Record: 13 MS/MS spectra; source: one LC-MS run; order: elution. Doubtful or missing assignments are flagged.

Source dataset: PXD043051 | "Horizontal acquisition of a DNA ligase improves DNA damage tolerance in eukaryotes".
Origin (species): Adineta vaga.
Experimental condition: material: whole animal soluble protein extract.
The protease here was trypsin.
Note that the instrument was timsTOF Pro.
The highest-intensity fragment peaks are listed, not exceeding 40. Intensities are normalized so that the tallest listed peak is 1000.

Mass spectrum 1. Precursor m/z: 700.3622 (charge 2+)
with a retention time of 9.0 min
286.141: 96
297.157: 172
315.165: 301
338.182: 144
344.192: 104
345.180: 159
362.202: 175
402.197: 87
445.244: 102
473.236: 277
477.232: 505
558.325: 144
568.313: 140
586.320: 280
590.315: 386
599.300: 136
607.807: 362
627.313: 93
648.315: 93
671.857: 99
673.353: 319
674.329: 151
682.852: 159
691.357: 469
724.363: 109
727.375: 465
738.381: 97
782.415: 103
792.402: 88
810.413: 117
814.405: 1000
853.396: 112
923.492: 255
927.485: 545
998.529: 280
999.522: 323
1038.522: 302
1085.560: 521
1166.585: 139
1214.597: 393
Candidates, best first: no confident match

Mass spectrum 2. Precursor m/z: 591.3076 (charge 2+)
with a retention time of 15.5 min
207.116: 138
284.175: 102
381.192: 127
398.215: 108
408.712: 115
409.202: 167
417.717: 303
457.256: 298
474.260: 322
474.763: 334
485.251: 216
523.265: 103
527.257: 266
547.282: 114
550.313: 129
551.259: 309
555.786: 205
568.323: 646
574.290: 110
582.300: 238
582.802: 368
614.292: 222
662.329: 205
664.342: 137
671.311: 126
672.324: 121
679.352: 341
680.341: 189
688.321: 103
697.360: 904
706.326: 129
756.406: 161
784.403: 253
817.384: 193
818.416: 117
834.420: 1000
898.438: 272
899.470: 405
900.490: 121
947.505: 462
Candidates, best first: {"AYLHEGLNHK": "almost certain, 99%"}
Mods: none
Monoisotopic mass: 1180.5989 Da
Backbone bonds with an ion: 8 of 9
Peptide ends: one end was not made by the enzyme
Ion assignments: 284.175 (y(2)); 398.215 (y(3)); 568.323 (y(5)); 697.360 (y(6)); 834.420 (y(7)); 417.717 (y(7)++); 947.505 (y(8)); 474.260 (y(8)++); 555.786 (y(9)++); 485.251 (b(4)); 614.292 (b(5)); 671.311 (b(6)); 784.403 (b(7)); 898.438 (b(8)); 381.192 (y(3)-NH3); 679.352 (y(6)-H2O); 680.341 (y(6)-NH3); 817.384 (y(7)-NH3); 408.712 (y(7)-H2O++); 409.202 (y(7)-NH3++); 547.282 (y(9)-NH3++); 207.116 (a(2)); 457.256 (a(4)); 756.406 (a(7)); 582.300 (parent-H2O++); 582.802 (parent-NH3++); 474.763 (y(8)++ isotope)

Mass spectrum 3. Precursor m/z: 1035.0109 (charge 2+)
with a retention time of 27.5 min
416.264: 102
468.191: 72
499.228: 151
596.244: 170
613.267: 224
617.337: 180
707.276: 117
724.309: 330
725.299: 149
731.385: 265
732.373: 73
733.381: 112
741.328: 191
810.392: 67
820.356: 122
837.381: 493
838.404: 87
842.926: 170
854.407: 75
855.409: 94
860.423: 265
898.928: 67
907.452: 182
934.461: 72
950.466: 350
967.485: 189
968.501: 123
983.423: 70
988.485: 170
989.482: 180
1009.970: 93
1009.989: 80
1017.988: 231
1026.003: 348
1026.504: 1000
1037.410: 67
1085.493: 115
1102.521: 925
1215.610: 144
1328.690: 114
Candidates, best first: unidentified

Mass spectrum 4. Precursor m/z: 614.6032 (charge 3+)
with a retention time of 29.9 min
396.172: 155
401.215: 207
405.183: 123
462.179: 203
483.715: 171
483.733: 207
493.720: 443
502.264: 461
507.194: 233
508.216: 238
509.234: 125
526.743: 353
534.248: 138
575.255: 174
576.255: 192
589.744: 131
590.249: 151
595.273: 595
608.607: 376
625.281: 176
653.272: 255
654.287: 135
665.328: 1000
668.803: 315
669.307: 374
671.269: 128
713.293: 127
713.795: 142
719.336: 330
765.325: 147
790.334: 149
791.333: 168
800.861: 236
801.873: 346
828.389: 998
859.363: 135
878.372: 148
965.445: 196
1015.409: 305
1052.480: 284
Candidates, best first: unknown

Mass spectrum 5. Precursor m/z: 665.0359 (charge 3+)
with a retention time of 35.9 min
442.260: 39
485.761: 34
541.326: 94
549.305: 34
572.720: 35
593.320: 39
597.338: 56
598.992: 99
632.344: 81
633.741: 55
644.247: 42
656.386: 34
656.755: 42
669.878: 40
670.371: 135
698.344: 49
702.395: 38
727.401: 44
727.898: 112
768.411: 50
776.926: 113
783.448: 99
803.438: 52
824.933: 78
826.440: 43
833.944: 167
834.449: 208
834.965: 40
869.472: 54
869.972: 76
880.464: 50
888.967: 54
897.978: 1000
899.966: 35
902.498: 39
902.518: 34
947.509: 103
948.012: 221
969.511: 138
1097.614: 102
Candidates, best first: {"VVGANVDQLKADIESHR(me)K": "more likely than not, 70%", "VVGANVDQLKADIE(me)SHRK": "less likely, 15%"}
Same sequence; the site is what is uncertain.
Ion assignments, taking the likeliest candidate: 541.326 (y(4)); 670.371 (y(5)); 783.448 (y(6)); 969.511 (y(8)); 1097.614 (y(9)); 549.305 (y(9)++); 669.878 (y(11)++); 727.401 (y(12)++); 776.926 (y(13)++); 833.944 (y(14)++); 869.472 (y(15)++); 897.978 (y(16)++); 947.509 (y(17)++); 880.464 (y(7)-H2O); 597.338 (y(10)-NH3++); 768.411 (y(13)-NH3++); 824.933 (y(14)-H2O++); 888.967 (y(16)-H2O++); 834.449 (y(14)++ isotope); 869.972 (y(15)++ isotope); 948.012 (y(17)++ isotope)

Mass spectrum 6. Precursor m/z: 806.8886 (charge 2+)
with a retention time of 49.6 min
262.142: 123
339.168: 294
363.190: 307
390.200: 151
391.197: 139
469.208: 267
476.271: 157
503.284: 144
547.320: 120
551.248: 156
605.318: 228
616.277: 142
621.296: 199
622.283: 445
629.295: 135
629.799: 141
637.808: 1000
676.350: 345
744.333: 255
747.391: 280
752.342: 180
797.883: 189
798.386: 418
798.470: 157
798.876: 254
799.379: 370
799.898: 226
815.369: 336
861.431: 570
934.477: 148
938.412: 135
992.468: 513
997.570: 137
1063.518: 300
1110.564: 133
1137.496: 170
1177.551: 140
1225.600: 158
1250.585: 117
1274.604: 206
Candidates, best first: {"QD(-h2o)LPNAMNAAEITDK": "highly likely, 85%"}
Mods: dehydration on D2
Monoisotopic mass: 1611.7563 Da
Backbone bonds with an ion: 11 of 14
Ion assignments: 262.142 (y(2)); 363.190 (y(3)); 476.271 (y(4)); 605.318 (y(5)); 676.350 (y(6)); 747.391 (y(7)); 861.431 (y(8)); 992.468 (y(9)); 1063.518 (y(10)); 1177.551 (y(11)); 1274.604 (y(12)); 637.808 (y(12)++); 339.168 (b(3)); 621.296 (b(6)); 752.342 (b(7)); 1137.496 (b(11)); 1250.585 (b(12)); 629.295 (y(12)-NH3++); 797.883 (parent-H2O++); 798.386 (parent-NH3++); 629.799 (y(12)-NH3++ isotope)

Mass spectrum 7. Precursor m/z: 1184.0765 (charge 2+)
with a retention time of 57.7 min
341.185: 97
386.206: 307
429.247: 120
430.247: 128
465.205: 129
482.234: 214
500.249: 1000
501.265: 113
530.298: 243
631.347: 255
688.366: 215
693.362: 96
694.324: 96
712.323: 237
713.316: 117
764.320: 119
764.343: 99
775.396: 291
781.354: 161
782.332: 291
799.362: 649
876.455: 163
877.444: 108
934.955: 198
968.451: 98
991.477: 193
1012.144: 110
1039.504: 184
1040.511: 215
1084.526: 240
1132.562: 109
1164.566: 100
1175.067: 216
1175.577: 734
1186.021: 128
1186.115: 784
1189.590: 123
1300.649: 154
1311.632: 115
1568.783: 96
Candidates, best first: not identified

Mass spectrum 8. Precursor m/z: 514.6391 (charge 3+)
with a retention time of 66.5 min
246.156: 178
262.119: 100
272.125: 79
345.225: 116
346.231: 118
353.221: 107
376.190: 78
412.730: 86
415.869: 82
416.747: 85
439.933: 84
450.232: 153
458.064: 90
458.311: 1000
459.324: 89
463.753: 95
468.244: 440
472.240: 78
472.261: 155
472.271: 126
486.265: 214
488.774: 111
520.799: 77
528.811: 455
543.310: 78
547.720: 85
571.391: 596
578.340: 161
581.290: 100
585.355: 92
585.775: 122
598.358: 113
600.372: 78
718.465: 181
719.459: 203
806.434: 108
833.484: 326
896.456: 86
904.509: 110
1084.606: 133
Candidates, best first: {"(pyro)-EIKDIKDFLLVAR": "more likely than not, 70%"}
Ion assignments: 246.156 (y(2)); 345.225 (y(3)); 458.311 (y(4)); 571.391 (y(5)); 718.465 (y(6)); 833.484 (y(7)); 439.933 (y(11)+++); 353.221 (b(3)); 468.244 (b(4)); 412.730 (b(7)++); 486.265 (b(8)++); 1084.606 (b(9)); 450.232 (b(4)-H2O); 806.434 (b(7)-H2O); 376.190 (int. DFL); 472.240 (int. DIKD)

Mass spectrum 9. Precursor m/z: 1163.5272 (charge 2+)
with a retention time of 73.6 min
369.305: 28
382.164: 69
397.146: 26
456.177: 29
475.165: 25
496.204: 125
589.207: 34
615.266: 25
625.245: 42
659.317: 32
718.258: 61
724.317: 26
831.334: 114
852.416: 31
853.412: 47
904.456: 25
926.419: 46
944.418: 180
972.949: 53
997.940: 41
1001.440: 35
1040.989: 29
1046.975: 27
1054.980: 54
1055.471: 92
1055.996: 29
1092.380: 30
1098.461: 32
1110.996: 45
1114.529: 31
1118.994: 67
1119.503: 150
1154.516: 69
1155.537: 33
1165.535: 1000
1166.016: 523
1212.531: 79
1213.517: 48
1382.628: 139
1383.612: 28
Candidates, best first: {"SEEQDELLGINDMKVENYEA": "almost certain, 99%"}
Mods: none
Monoisotopic mass: 2325.0318 Da
Backbone bonds with an ion: 14 of 19
Peptide ends: one end was not made by the enzyme
Ion assignments: 382.164 (y(3)); 496.204 (y(4)); 625.245 (y(5)); 724.317 (y(6)); 852.416 (y(7)); 1098.461 (y(9)); 1212.531 (y(10)); 1382.628 (y(12)); 1055.471 (y(18)++); 589.207 (b(5)); 718.258 (b(6)); 831.334 (b(7)); 944.418 (b(8)); 1001.440 (b(9)); 1114.529 (b(10)); 972.949 (b(17)++); 1118.994 (b(19)++); 1046.975 (y(18)-NH3++); 1110.996 (y(19)-H2O++); 456.177 (b(4)-H2O); 926.419 (b(8)-H2O); 1154.516 (parent-H2O++); 1119.503 (b(19)++ isotope)

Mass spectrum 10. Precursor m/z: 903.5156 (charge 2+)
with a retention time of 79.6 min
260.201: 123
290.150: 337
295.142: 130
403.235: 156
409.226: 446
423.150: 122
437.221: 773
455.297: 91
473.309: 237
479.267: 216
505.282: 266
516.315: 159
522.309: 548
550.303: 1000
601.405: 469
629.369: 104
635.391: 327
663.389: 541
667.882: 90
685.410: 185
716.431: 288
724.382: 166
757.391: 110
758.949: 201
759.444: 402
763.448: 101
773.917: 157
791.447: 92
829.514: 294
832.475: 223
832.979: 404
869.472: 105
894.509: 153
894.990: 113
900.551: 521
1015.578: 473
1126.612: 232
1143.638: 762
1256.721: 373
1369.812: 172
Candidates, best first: {"AAFFLIQDALDKNVIK": "more likely than not, 75%"}
Ion assignments: 473.309 (y(4)); 601.405 (y(5)); 716.431 (y(6)); 829.514 (y(7)); 900.551 (y(8)); 1015.578 (y(9)); 1143.638 (y(10)); 1256.721 (y(11)); 1369.812 (y(12)); 685.410 (y(12)++); 758.949 (y(13)++); 832.475 (y(14)++); 290.150 (b(3)); 437.221 (b(4)); 550.303 (b(5)); 663.389 (b(6)); 791.447 (b(7)); 724.382 (b(13)++); 773.917 (b(14)++); 455.297 (y(4)-H2O); 1126.612 (y(10)-NH3); 409.226 (a(4)); 522.309 (a(5)); 635.391 (a(6)); 763.448 (a(7)); 894.509 (parent-H2O++); 479.267 (int. AFFL); 832.979 (y(14)++ isotope)

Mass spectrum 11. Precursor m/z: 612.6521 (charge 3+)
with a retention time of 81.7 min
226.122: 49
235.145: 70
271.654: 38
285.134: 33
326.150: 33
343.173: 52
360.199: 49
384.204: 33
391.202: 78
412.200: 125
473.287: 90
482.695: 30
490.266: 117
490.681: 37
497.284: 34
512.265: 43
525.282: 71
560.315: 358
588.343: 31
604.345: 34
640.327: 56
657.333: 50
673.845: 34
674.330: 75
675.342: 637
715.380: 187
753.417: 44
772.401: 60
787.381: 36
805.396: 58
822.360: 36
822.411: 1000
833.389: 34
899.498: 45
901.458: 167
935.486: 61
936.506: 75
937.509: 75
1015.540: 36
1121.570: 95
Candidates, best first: unassigned

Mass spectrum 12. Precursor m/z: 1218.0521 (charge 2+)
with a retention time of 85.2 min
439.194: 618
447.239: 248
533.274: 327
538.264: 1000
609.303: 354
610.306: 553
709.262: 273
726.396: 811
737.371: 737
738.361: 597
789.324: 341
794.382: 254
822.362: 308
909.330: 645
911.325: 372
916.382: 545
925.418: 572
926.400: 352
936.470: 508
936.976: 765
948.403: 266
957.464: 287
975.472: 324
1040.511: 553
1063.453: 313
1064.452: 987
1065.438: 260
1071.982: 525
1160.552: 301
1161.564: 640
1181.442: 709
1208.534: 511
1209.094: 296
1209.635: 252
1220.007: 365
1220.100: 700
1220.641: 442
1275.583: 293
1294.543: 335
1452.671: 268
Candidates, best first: {"YQFVAQGMLTIDGIDDSEEM(ox)R as its M+1 isotope": "about even, 40%", "YQFVAQGM(ox)LTIDGIDDSEEMR as its M+1 isotope": "less likely, 5%"}
Same sequence; the site is what is uncertain.
Ion assignments, taking the likeliest candidate: 1071.982 (y(19)++); 439.194 (b(3)); 538.264 (b(4)); 609.303 (b(5)); 737.371 (b(6)); 794.382 (b(7)); 925.418 (b(8)); 1208.534 (parent-H2O++); 610.306 (b(5) isotope)

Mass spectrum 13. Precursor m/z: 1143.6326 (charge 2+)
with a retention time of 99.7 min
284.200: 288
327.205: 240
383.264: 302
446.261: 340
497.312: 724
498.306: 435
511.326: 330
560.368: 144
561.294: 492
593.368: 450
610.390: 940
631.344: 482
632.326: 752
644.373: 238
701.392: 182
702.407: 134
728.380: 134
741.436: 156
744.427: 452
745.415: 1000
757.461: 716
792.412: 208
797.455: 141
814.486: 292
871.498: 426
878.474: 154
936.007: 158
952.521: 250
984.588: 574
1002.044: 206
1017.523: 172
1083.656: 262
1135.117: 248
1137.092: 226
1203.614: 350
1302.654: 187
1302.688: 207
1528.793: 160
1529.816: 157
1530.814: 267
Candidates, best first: {"AVLVNIFGGIVNC(cam)AIIAN(deam)GIEK": "highly likely, 95%"}
Mods: carbamidomethylation on C13 and deamidation on N18
Monoisotopic mass: 2285.2453 Da
Backbone bonds with an ion: 13 of 21
Ion assignments: 446.261 (y(4)); 561.294 (y(5)); 632.326 (y(6)); 745.415 (y(7)); 1203.614 (y(11)); 1302.688 (y(12)); 1529.816 (y(15)); 1002.044 (y(19)++); 284.200 (b(3)); 383.264 (b(4)); 497.312 (b(5)); 610.390 (b(6)); 757.461 (b(7)); 814.486 (b(8)); 871.498 (b(9)); 984.588 (b(10)); 1083.656 (b(11)); 728.380 (y(7)-NH3); 593.368 (b(6)-NH3); 797.455 (b(8)-NH3); 1135.117 (parent-NH3++); 327.205 (int. LVN); 1530.814 (y(15) isotope)